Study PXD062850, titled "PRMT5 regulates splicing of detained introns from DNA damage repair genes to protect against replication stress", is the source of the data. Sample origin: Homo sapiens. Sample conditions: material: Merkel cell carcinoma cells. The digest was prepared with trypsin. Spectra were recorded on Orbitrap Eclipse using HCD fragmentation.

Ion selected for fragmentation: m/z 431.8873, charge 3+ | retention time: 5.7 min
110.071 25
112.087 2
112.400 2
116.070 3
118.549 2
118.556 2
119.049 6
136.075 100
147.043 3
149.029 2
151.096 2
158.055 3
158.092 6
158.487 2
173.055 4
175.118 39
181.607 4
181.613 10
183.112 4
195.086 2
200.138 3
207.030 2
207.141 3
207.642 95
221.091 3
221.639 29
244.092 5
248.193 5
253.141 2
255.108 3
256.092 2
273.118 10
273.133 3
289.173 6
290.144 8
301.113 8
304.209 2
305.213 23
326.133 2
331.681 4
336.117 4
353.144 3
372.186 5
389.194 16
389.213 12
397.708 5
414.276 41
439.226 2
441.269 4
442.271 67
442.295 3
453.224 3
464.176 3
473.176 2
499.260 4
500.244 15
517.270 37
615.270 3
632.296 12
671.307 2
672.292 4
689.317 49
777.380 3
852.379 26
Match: [TMTpro]-HYGDQVDR
Confidence in the match: near certain, 99%
Intensity explained: 75% | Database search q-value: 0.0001 | Protein's organism: Homo sapiens | Neutral mass: 1292.640 Da | Residues the ladder does not order: none
Assigned peaks:
* 136.08 = Imm-Y
* 442.27 = b(1)
* 689.32 = y(6)
* 414.28 = a(1)
* 175.12 = y(1)
* 517.27 = y(4)
* 221.64 = b(1)^2+
* 852.38 = y(7)
* 110.07 = Imm-H
* 305.21 = intact tag
* 389.19 = b(4)^2+
* 500.24 = y(4)-17
* 389.21 = y(3)
* 632.30 = y(5)
* 273.12 = y(2)-17
* 290.14 = y(2)
* 301.11 = internal-GDQ
* 158.09 = y(1)-17
* 244.09 = internal-DQ
* 372.19 = y(3)-17
* 499.26 = y(4)-18
* 331.68 = b(3)^2+
* 672.29 = y(6)-17
* 173.06 = internal-GD
* 336.12 = internal-YGD
* 615.27 = y(5)-17
* 221.09 = internal-YG
* 777.38 = b(4)
* 453.22 = b(5)^2+
* 464.18 = internal-YGDQ
* 671.31 = y(6)-18
* 112.09 = Imm-R-17